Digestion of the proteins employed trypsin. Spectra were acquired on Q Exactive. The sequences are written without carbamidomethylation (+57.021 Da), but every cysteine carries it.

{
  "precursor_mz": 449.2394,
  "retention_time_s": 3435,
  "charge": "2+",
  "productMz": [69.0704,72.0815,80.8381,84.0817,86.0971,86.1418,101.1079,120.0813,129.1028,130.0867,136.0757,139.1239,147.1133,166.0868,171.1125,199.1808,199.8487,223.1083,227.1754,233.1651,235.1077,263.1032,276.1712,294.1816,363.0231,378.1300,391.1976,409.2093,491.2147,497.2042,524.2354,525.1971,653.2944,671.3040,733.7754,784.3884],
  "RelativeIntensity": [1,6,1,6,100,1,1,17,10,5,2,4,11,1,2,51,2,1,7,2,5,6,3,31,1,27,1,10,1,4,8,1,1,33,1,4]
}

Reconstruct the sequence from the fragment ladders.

The precursor ion (m/z 449.2394, charge 2+) has a neutral mass of 896.464 Da.

y-ion series, C-terminus onward, starting at 19.018 (water plus a proton):
y1 147.1133: +128.0955 = K
y2 294.1816: +147.0683 = F
y3 409.2093: +115.0277 = D
y4 524.2354: +115.0261 = D
y5 671.3040: +147.0686 = F
y6 784.3884: +113.0844 = L/I
What is left from the last y ion to MH+: 113.08 = L/I

The sequence assigned to this spectrum is LIFDDFK, and its computed mass is 896.464 Da. The ladders do not distinguish L from I.

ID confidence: 99%
Annotated peaks: 147.1133 is y1, 294.1816 is y2, 409.2093 is y3, 524.2354 is y4, 671.3040 is y5, 784.3884 is y6, 227.1754 is b2, 129.1028 is y1-H2O, 130.0867 is y1-NH3, 276.1712 is y2-H2O, 391.1976 is y3-H2O, 653.2944 is y5-H2O, 199.1808 is a2, 235.1077 is FD-CO internal, 263.1032 is FD internal, 378.1300 is FDD internal, 491.2147 is IFDD internal, 525.1971 is FDDF internal, 84.0817 is immonium K-NH3, 86.0971 is immonium L/I, 101.1079 is immonium K, 120.0813 is immonium F